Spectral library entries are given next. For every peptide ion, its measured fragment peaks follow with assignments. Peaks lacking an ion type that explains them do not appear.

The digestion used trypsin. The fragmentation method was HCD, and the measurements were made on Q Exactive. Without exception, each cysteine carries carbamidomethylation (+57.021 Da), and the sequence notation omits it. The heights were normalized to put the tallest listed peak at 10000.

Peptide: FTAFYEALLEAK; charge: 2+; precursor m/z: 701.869
102.055(1502)[immonium E] 120.080(10000)[immonium F] 129.102(1861)[y1-18] 130.086(841)[y1-17] 136.075(5280)[immonium Y] 147.112(1272)[y1] 155.082(747)[int TA-18] 157.133(1212)[int AL-28] 173.092(807)[int TA] 185.128(1210)[int AL]
191.117(2154)[int AF-28] 199.181(718)[int LL-28] 200.139(612)[y2-18] 201.086(1759)[int EA] 201.122(2874)[y2-17] 215.138(1313)[int LE-28] 218.149(1144)[y2] 219.113(1275)[int AF] 221.127(4518)[a2] 227.176(671)[int LL]
231.112(5260)[b2-18] 243.134(1349)[int LE] 249.122(2669)[b2] 302.148(5066)[b3-18] 320.158(2002)[b3] 329.183(858)[y3-18] 347.191(1024)[y3] 460.276(1205)[y4] 573.357(999)[y5] 644.391(1834)[y6]
773.435(2760)[y7] 936.498(4668)[y8] 1083.566(2587)[y9] 1154.604(3829)[y10] 1255.643(742)[y11]
Conf.: highly likely, 90%